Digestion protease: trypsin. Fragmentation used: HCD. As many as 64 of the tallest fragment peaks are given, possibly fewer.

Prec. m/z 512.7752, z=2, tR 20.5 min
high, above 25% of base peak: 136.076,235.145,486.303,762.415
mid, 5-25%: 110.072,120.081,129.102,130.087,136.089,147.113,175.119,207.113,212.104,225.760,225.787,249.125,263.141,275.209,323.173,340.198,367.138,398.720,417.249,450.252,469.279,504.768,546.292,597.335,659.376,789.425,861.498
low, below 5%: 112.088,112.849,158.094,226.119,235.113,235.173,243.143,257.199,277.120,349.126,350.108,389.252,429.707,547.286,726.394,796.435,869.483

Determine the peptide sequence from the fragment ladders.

Precursor at m/z 512.7752 and 2+, hence neutral mass 1023.536 Da.

The y series is read from the C-terminus and starts from water plus a proton (19.018):
y1 147.113: +128.095 = K
y2 275.209: +128.096 = K
y3 389.252: +114.043 = N
y4 486.303: +97.051 = P
y6 762.415: +276.112 = maybe E + F; order not shown
y7 861.498: +99.083 = V
Remainder from the last y ion to MH+: 163.05 = Y

Together the steps give YV[276.112 Da]PNKK, with each open stretch written as its mass.

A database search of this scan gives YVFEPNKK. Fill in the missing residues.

276.112 = FE (calculated 276.111)
Peptide mass: 1023.539 Da (calculated).

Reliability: confident
Identified fragments:
* 147.11 = y(1)
* 275.21 = y(2)
* 389.25 = y(3)
* 486.30 = y(4)
* 762.42 = y(6)
* 861.50 = y(7)
* 263.14 = b(2)
* 129.10 = y(1)-H2O
* 130.09 = y(1)-NH3
* 257.20 = y(2)-H2O
* 469.28 = y(4)-NH3
* 597.34 = y(5)-H2O
* 235.15 = a(2)
* 212.10 = int(PN)
* 249.13 = int(FE-CO)
* 277.12 = int(FE)
* 340.20 = int(PNK)
* 120.08 = Imm-F
* 136.08 = Imm-Y